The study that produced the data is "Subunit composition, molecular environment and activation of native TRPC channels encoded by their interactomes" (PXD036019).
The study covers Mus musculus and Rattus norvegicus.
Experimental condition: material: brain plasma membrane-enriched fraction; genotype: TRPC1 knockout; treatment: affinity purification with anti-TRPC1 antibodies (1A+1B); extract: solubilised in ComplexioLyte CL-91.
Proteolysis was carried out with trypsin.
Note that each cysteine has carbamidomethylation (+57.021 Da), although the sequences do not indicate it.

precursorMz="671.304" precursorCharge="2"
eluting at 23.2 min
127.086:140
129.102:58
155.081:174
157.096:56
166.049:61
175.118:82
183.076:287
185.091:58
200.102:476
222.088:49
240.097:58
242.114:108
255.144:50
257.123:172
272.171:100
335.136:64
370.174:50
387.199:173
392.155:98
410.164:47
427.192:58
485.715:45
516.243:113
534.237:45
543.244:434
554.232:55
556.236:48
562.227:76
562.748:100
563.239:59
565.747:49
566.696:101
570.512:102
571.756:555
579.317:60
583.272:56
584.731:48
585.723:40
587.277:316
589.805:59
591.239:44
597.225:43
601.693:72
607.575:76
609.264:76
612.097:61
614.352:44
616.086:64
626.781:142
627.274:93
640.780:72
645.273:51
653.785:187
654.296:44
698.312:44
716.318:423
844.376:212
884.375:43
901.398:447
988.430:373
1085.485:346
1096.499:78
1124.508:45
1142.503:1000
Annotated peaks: 127.09 is internal-GP-28, 155.08 is internal-GP, 157.10 is internal-PS-28, 175.12 is y1, 183.08 is b2-17, 185.09 is internal-PS, 200.10 is b2, 240.10 is b3-17, 242.11 is internal-GPS, 255.14 is y2-17, 257.12 is b3, 272.17 is y2, 370.17 is y3-17, 387.20 is y3, 485.72 is y9-18(2+), 516.24 is y4, 534.24 is y10-18(2+), 543.24 is y10(2+), 562.75 is y11-18(2+), 563.24 is y11-17(2+), 571.76 is y11(2+), 587.28 is y5, 609.26 is b7-17, 626.78 is y12-18(2+), 627.27 is y12-17(2+), 698.31 is y6-18, 716.32 is y6, 844.38 is y7, 884.38 is y8-17, 901.40 is y8, 988.43 is y9, 1085.49 is y10, 1142.50 is y11
Leading candidate: AQGPSGQEAES[Formyl]PR
Assignment confidence: high
Chemical formula: C53H84N18O23
Explained intensity: 77%
Bonds covered: 11 of 12
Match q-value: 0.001
Species: Mus musculus
Precursor neutral mass: 1340.593 Da
Stretches of unproven order: A1-Q2